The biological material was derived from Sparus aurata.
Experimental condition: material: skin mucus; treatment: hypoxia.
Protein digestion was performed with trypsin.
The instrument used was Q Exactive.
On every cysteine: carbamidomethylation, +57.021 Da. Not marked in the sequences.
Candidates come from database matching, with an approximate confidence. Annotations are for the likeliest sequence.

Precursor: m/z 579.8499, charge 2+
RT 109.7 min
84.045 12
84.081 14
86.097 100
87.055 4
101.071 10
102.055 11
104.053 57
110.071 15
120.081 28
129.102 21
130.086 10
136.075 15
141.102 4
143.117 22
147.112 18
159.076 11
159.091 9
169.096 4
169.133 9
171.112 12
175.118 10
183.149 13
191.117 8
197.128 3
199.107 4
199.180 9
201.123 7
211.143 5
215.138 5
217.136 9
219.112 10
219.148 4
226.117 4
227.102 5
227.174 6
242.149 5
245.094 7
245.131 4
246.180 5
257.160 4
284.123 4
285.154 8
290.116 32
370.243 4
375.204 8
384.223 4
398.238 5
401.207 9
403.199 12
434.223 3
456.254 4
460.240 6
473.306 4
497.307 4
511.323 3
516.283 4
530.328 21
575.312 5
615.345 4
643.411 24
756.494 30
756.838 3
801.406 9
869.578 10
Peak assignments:
147.112 y1
246.180 y2
473.306 y5
530.328 y6
643.411 y7
756.494 y8
869.578 y9
159.076 b2
290.116 b3
403.199 b4
516.283 b5
129.102 y1-H2O
130.086 y1-NH3
375.204 a4
143.117 internal LG-CO
171.112 internal LG
199.180 internal II-CO
217.136 internal MI-CO
227.174 internal II
245.131 internal MI
285.154 internal LGGG
84.081 imm(K-NH3)
86.097 imm(L/I)
104.053 imm(M)
Proposed sequence: TGMIILGGGLVK
Assignment confidence: near certain, 99%
Modifications: none
Elemental formula: C52H95N13O14S
Monoisotopic mass: 1157.6842 Da
Error: +0.9 ppm
Matched intensity: 62%
Cleavages seen: 8 of 11
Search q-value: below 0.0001
Protein match: deoxyhypusine synthase (DHPS, A0A671WRX9)
Position in protein: 272-283
Organism: Sparus aurata
Measured neutral mass: 1157.685 Da
Order not fixed by the main ion series: T1-G2, G8-L10